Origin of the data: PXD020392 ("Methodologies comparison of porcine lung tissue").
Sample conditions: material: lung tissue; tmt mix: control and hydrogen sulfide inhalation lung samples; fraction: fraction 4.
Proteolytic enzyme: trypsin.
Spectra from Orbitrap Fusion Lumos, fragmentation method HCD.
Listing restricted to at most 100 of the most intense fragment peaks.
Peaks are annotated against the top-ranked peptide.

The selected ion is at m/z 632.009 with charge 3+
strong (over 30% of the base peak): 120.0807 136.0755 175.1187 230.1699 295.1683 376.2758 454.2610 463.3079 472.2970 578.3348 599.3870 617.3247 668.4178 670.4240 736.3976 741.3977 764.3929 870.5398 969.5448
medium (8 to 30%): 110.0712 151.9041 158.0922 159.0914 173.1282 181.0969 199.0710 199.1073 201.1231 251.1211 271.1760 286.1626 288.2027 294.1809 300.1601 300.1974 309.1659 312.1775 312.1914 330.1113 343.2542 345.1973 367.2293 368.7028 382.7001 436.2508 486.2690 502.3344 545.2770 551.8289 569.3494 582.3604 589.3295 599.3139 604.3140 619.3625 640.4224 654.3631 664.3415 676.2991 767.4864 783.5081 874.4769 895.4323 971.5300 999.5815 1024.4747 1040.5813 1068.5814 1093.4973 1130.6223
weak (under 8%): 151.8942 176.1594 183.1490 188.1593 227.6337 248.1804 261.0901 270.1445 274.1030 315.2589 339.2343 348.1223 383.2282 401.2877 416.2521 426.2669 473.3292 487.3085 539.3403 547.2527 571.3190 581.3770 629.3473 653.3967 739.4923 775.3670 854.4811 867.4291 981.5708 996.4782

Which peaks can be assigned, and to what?
110.07: imm H
120.08: imm F
136.08: imm Y
158.09: y1-NH3
173.13: internal SI-CO
175.12: y1
181.10: internal PT-H2O
199.11: internal PT
201.12: internal SI
227.63: b2++
230.17: tag ion
261.09: internal ME
270.14: internal APT
271.18: y2-NH3
288.20: y2
294.18: internal PTL-H2O
300.16: b3-H2O++
300.20: y5++
309.17: b3++
312.19: internal PTL
330.11: internal MES-H2O
339.23: a1
348.12: internal MES
367.23: b1
382.70: b4++
383.23: internal IAPT
401.29: y3
426.27: a2
436.25: b2-H2O
454.26: b2
502.33: y4
547.25: b7-H2O++
581.38: y5-H2O
582.36: y5-NH3
589.33: a3
599.31: b3-H2O
599.39: y5
617.32: b3
653.40: y6-NH3
670.42: y6
736.40: a4
764.39: b4
783.51: y7
870.54: y8
895.43: b5
981.57: y9-H2O
996.48: a6
999.58: y9
1024.47: b6
1093.50: b7-H2O
1130.62: y10

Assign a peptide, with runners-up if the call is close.
[+229.1629]-HSYFMESIAPTLLR
Probability: 99%